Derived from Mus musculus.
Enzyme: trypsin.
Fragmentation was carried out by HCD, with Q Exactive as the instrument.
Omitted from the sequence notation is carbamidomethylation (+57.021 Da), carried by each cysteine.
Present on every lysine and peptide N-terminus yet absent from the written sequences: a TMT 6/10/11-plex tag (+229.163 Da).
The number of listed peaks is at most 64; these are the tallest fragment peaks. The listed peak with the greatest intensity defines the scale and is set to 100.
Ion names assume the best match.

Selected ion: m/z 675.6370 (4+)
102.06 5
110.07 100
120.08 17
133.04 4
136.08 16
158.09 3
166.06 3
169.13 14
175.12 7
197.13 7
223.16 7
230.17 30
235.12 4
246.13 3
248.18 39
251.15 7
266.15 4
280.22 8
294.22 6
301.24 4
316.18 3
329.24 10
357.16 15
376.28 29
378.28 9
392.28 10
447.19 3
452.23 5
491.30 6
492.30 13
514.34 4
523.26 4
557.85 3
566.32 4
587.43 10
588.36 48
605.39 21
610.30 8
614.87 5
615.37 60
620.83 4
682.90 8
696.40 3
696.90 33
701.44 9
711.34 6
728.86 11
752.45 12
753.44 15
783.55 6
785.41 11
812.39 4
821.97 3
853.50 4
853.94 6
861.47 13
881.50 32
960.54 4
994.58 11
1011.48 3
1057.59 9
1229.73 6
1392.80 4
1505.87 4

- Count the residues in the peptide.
  Residues: 17.

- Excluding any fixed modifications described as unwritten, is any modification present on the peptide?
  Nope.

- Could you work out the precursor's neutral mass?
  Evaluating 4 × (m/z − 1.00728) gives 2698.519 Da.

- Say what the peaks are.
  y1 +K at 376.28 | y2 +D at 491.30 | y3 +P at 588.36 | y4 +L at 701.44 | y5 +C at 861.47 | y6 +V at 960.54 | y7 +P at 1057.59 | b1 +K at 587.43 | b1 2+ at 294.22 | b3 +PV at 783.55 | b3 2+ at 392.28 | b5 2+ +PF at 514.34 | b6 2+ +S at 557.85 | b7 +D at 1229.73 | b7 2+ at 615.37 | b8 +Y at 1392.80 | b8 2+ at 696.90 | b9 +I at 1505.87 | b9 2+ at 753.44 | b10 2+ +H at 821.97 | int PV-CO at 169.13 | int PV at 197.13 | int IH-CO at 223.16 | int HP at 235.12 | int IH at 251.15 | int PVC at 357.16 | int PFSD at 447.19 | imm(H) at 110.07 | imm(F) at 120.08 | imm(C(cam)) at 133.04 | imm(Y) at 136.08 | intact tag at 230.17

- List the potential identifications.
  - KPVPFSDYIHPVCLPDK - 99%

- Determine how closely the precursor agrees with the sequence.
  Since the calculated m/z is 675.6354, the error works out to +2.4 ppm.

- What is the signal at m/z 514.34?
  What appears at m/z 514.34 is b5 2+, namely the first 5 residues (KPVPF), charge 2+.

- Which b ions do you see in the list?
  b1, b3, b5, b6, b7, b8, b9 and b10.

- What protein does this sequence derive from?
  Prothrombin (F2, P19221), residues 467 to 483.